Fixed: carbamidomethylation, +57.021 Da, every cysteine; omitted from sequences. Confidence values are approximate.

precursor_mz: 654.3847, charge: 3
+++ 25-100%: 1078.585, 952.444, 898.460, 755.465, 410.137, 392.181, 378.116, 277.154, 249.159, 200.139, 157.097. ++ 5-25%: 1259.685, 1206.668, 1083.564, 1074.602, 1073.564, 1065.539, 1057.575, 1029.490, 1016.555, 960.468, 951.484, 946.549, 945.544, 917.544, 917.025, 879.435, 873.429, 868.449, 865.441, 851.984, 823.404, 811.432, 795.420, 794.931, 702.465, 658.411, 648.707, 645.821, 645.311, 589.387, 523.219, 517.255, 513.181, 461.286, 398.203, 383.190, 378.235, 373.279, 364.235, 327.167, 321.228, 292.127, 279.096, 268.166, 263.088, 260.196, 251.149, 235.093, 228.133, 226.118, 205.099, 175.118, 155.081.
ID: KPLHLISSSDKPGLDLLK (90%)
Modified residues: none | Theoretical neutral mass: 1960.1357 Da | Share of listed intensity explained: 32% | Backbone bonds with an ion: 7 of 17 | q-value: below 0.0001 | Protein: Intermembrane lipid transfer protein VPS13C (VPS13C, Q709C8) | Protein's organism: Homo sapiens
Fragment annotation:
- 260.196: y2
- 268.166: int PGL
- 321.228: b3-H2O
- 364.235: int LHL
- 373.279: y3
- 378.235: y7²⁺
- 383.190: int PGLD
- 398.203: int DKPG
- 461.286: int PLHL
- 648.707: prec-NH3³⁺
- 658.411: y6
- 702.465: b6
- 755.465: y7
- 794.931: b15²⁺
- 917.025: y17²⁺
- 945.544: b9-H2O
- 946.549: b9-H2O isotope
- 1078.585: b10
- 1206.668: b11
- 1259.685: y12

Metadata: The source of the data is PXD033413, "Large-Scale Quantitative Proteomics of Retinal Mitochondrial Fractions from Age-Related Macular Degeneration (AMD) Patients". The sample originates from Homo sapiens. Sample details: material: retinal pigment epithelium, organelle-enriched fraction; clinical group: early AMD (Minnesota Grading System stage 2). Proteolysis was carried out with trypsin. MS used: Orbitrap Fusion Lumos.